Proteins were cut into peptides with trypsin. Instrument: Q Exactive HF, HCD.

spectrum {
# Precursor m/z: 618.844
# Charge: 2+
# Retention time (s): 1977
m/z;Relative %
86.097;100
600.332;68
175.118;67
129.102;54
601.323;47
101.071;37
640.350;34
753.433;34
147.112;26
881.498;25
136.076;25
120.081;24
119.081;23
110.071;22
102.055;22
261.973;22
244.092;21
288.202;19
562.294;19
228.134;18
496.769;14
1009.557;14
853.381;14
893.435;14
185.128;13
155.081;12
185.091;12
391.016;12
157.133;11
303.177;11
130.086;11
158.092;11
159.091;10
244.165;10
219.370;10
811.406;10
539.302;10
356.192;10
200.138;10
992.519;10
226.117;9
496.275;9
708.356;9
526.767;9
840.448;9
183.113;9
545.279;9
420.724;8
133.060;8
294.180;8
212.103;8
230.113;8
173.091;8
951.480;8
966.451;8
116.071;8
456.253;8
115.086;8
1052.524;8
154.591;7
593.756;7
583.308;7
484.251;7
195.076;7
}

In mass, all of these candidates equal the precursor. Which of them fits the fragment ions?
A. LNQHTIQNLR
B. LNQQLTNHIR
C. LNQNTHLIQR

B. Matched b and y ions: 7 for A, 11 for B and 8 for C.

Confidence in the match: 99%
Ions assigned: 86.097 is L/I immonium, 175.118 is y1, 101.071 is Q immonium, 640.350 is y5, 753.433 is y6, 881.498 is y7, 110.071 is H immonium, 288.202 is y2, 562.294 is y9^2, 228.134 is b2, 496.769 is y8-17^2, 1009.557 is y8, 158.092 is y1-17, 539.302 is y4, 356.192 is b3, 200.138 is a2, 992.519 is y8-17, 496.275 is y8-18^2, 456.253 is a4, 484.251 is b4